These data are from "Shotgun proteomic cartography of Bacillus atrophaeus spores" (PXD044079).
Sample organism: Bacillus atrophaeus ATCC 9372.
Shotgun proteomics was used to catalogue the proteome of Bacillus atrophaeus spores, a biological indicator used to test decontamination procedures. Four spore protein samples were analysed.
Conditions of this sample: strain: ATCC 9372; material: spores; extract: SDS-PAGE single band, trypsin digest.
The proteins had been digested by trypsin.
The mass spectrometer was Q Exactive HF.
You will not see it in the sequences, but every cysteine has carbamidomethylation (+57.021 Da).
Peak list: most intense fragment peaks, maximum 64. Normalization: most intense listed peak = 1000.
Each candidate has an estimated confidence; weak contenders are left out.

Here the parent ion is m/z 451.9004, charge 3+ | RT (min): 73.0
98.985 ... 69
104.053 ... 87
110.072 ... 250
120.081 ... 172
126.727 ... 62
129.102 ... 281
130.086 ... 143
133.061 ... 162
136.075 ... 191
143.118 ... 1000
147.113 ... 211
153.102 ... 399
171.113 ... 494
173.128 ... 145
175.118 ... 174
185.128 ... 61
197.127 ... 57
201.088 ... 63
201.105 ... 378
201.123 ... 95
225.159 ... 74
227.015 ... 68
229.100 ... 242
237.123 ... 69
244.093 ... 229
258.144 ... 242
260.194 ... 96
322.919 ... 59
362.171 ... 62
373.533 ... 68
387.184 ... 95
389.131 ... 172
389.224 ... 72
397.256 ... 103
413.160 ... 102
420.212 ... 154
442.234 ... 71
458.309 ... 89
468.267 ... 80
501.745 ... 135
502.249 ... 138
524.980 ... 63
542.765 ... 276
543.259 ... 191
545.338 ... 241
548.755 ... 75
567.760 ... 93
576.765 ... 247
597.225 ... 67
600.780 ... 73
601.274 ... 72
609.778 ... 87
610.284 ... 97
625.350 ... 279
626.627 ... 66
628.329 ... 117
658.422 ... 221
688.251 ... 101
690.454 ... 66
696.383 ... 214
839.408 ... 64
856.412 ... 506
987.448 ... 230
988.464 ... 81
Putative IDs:
* GIVPMCAPMHIK [0.99]
Elemental formula: C59H100N16O14S3; Theoretical neutral mass: 1352.6767 Da; Cleavages seen: 9 of 11; From protein: Carboxylesterase (BATR1942_14775, A0ABN3ZEH5); Taxon: Bacillus atrophaeus; Residues the ladder does not order: G1-I2, P8-M9
Identified fragments:
104.053  M immonium
110.072  H immonium
129.102  y1-H2O+
130.086  y1-NH3+
143.118  a2+
147.113  y1+
153.102  b2-H2O+
171.113  b2+
197.127  internal VP
201.105  internal PM-CO
229.100  internal PM
260.194  y2+
362.171  y9+++
389.131  internal PMC
397.256  y3+
542.765  y9++
625.350  y5+
696.383  y6+
856.412  y7+
987.448  y8+